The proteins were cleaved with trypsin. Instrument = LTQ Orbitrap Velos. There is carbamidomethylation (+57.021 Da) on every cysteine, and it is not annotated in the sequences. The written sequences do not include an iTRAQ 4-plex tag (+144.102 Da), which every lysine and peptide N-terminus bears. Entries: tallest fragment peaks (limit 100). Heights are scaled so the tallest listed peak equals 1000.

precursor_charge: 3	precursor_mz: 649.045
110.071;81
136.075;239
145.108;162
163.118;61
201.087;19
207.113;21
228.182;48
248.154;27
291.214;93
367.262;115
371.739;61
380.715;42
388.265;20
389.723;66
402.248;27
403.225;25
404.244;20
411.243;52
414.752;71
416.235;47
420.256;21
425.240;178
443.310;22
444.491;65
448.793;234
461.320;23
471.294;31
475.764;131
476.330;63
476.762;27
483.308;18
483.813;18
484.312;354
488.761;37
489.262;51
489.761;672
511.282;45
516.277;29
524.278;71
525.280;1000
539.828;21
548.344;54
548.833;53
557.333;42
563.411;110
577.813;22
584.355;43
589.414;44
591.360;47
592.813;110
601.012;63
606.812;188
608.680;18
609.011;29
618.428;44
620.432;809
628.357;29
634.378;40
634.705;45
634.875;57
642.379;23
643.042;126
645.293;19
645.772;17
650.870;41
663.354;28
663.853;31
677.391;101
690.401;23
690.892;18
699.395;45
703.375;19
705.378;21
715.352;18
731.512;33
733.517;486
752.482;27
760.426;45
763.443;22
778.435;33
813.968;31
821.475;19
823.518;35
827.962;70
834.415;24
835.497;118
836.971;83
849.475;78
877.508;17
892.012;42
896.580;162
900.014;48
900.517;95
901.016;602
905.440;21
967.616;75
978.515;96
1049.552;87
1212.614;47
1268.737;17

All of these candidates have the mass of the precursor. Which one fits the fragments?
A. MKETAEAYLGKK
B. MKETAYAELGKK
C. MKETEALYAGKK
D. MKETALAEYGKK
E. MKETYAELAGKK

Result: A, MKETAEAYLGKK.

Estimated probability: 99%
Annotation: {"immonium Y": 136.075, "tag ion": 145.108, "int. AE": 201.087, "a1": 248.154, "y1": 291.214, "y4++": 367.262, "b4-H2O++": 380.715, "b4++": 389.723, "int. KE": 402.248, "b5-H2O++": 416.235, "b5++": 425.240, "int. LGK": 443.310, "y5++": 448.793, "y6++": 484.312, "b6++": 489.761, "b7-H2O++": 516.277, "b7++": 525.280, "y7-H2O++": 539.828, "b2": 548.344, "y7++": 548.833, "y11+++": 557.333, "y2": 563.411, "y8++": 584.355, "b8++": 606.812, "y3": 620.432, "y9++": 634.875, "p-H2O+++": 643.042, "b9++": 663.354, "b9++ isotope": 663.853, "b3": 677.391, "y10++": 699.395, "y4": 733.517, "b4-H2O": 760.426, "b4": 778.435, "a5": 821.475, "b11++": 827.962, "y11++": 835.497, "b5": 849.475, "y5": 896.580, "y6": 967.616, "b6": 978.515, "b7": 1049.552, "b8": 1212.614, "y9": 1268.737}